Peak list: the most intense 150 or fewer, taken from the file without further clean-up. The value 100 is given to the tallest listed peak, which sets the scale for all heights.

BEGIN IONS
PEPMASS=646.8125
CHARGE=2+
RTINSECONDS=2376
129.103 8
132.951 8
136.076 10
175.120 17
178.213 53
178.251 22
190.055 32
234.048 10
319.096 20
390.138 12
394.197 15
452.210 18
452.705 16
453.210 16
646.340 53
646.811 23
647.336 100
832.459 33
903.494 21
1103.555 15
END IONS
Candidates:
  [Acetyl]-M[Oxidation]EAASGALSELR (90%)
Calculated mass: 1291.6078 Da; Error: +2.0 ppm; Explained intensity: 31%; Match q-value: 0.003; Neutral mass: 1291.610 Da
Marked peaks:
832.459: y8
190.055: b1
646.811: p^2+
903.494: y9
319.096: b2
175.120: y1
390.138: b3

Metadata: The sample derives from Pyropia haitanensis. Freeze-dried thalli lysed in SDT buffer, acetone-precipitated, trypsin-digested, desalted; peptides fractionated and analysed by nano-LC (Easy-nLC 1200, PepMap C18) MS/MS on an Orbitrap Fusion Lumos; label-free quantification. Recorded for this sample: material: thalli; treatment: hydrated (control). Proteins were cut into peptides with trypsin. Setup: Orbitrap Fusion Lumos, HCD.